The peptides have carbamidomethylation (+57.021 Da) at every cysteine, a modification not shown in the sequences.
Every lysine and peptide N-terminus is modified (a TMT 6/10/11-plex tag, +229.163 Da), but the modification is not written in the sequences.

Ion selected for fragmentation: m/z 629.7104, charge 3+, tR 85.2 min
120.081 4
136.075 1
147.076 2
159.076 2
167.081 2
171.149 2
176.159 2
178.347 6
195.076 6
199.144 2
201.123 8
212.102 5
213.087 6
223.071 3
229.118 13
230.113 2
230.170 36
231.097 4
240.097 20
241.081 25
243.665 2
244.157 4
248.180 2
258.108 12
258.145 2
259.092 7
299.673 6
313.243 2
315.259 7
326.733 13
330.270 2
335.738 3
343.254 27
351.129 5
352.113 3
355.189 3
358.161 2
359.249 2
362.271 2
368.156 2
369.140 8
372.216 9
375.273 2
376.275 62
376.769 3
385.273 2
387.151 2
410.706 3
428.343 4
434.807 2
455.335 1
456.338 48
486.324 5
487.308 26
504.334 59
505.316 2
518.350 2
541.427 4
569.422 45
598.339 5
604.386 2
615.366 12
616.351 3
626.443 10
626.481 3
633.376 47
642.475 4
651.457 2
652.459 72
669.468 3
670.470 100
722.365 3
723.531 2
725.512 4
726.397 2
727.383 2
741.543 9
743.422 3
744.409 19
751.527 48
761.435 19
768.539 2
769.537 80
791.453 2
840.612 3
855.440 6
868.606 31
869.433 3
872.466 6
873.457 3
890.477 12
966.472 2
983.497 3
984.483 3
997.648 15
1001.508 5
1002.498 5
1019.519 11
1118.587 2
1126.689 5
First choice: IIITVVEEQEQK
Reliability: confident
PTMs: only the fixed ones
Elemental formula: C79[13C]8H149N17[15N]2O26
Calculated monoisotopic mass: 1886.1130 Da
Error: -1.9 ppm
Share of listed intensity explained: 86%
Backbone bonds with an ion: 11 of 11
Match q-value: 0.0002
Protein: Plectin (PLEC, Q15149)
Protein positions: 3095-3106
Species: Homo sapiens
Neutral mass: 1886.109 Da
Interpreted peaks: VV-CO internal 171.149, VV internal 199.144, TV internal 201.123, VE internal 229.118, EQ-CO internal 230.113, whole tag 230.170, EE-CO internal 231.097, EQ-H2O internal 240.097, EE-H2O internal 241.081, y2-NH3(2+) 244.157, EQ internal 258.108, EE internal 259.092, a1 315.259, b1 343.254, VEE internal 358.161, y1-NH3 359.249, EEQ-H2O internal 369.140, y4-H2O(2+) 372.216, y1 376.275, EEQ internal 387.151, a2 428.343, b2 456.338, y2-H2O 486.324, y2-NH3 487.308, y2 504.334, a3 541.427, b3 569.422, y3-H2O 615.366, y3-NH3 616.351, y3 633.376, a4 642.475, b4-H2O 652.459, b4 670.470, a5 741.543, y4-H2O 743.422, y4-NH3 744.409, b5-H2O 751.527, y4 761.435, b5 769.537, a6 840.612, b6 868.606, y5-H2O 872.466, y5-NH3 873.457, y5 890.477, b7 997.648, y6-H2O 1001.508, y6-NH3 1002.498, y6 1019.519, y7 1118.587, b8 1126.689

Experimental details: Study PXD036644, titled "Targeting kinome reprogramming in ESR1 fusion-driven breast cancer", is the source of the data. The study's record names Homo sapiens and Mus musculus. Sample conditions: material: patient-derived xenograft tumor; clinical group: ER-positive breast cancer; fraction: 04. Protease: trypsin. The measurements used LTQ Orbitrap as the mass spectrometer and HCD for fragmentation.